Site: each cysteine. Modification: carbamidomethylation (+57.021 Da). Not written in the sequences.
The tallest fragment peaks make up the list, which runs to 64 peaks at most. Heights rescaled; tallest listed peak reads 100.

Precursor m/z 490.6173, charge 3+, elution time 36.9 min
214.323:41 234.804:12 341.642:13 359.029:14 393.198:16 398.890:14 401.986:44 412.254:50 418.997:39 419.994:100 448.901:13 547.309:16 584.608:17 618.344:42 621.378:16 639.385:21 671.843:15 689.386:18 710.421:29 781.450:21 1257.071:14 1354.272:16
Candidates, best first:
- KPGSVVAAAAAEAK(lac)K, 35%
- KPGSVVAAAAAEAKK(lac), 5%
- another sequence or form, 60%
Same sequence; the site is what is uncertain.
Identified fragments, assuming the first: 547.309: y4, 618.344: y5, 689.386: y6, 639.385: b7, 710.421: b8, 781.450: b9, 621.378: b7-H2O

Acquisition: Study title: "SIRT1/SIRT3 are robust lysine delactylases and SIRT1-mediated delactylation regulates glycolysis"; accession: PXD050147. The specimen is from Homo sapiens. The study asks whether the sirtuins SIRT1 and SIRT3 remove lysine lactylation (Kla) and which proteins they target. Proteins from wild-type, SIRT1 knockout and SIRT3 knockout HepG2 cells were digested, and lactylated or acetylated peptides were enriched with pan-specific antibodies and quantified. Experimental condition: strain: HepG2; material: cells; health: hepatoblastoma; genotype: SIRT1 knockout; extract: lysine lactylation peptide enrichment (pan anti-Kla). Peptides were generated by digestion with trypsin. MS instrument: Q Exactive HF | fragmentation: HCD.